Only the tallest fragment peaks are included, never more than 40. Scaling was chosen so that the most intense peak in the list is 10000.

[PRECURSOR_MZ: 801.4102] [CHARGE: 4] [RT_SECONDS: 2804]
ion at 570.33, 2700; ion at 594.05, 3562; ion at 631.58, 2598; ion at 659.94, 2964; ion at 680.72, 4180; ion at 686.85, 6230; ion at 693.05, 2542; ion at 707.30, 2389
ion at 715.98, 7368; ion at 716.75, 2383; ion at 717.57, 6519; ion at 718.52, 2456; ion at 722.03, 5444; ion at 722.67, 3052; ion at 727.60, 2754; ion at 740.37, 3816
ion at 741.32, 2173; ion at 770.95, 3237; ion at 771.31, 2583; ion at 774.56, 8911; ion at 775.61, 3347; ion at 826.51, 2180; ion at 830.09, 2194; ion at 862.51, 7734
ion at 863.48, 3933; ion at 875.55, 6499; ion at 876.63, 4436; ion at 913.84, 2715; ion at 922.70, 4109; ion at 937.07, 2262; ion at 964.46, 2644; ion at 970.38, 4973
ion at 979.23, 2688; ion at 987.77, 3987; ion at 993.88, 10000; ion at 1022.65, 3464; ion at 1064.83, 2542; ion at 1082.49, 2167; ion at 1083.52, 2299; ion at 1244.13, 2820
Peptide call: SHAVGTASDLHGLLPGHGALTTSFTGPMSLGGR
Certainty: probable
Modified residues: none
Precursor error: +4.0 ppm
Matched intensity: 45%
Backbone bonds with an ion: 12 of 32
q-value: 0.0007
Protein match: Transcription factor E2-alpha (Tcf3, P15806)
Location: 403-435
Measured neutral mass: 3201.612 Da
Fragment annotation:
570.33 b18³⁺
594.05 b19³⁺
631.58 b20³⁺
680.72 b14²⁺
717.57 y7
718.52 y7 isotope
774.56 y8
775.61 y8 isotope
826.51 b9
875.55 y9
876.63 y9 isotope
922.70 y19²⁺
937.07 y29³⁺
979.23 y20²⁺
993.88 y31³⁺
1022.65 y10

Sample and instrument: The sample material stems from Mus musculus. Tumor lysate (TAP buffer) tandem affinity purified with anti-Flag M2 then anti-HA beads; on-bead trypsin digestion; MudPIT analysis on Easy nano-LC coupled to LTQ Orbitrap Velos. Experimental condition: material: SHH medulloblastoma tumor; health: SHH medulloblastoma; extract: Flag/HA tandem affinity purification, on-bead trypsin digest. Proteins were proteolysed with trypsin. Instrument and fragmentation method: LTQ Orbitrap Velos, CID. Low-resolution MS/MS; allow 0.5 m/z on fragment masses.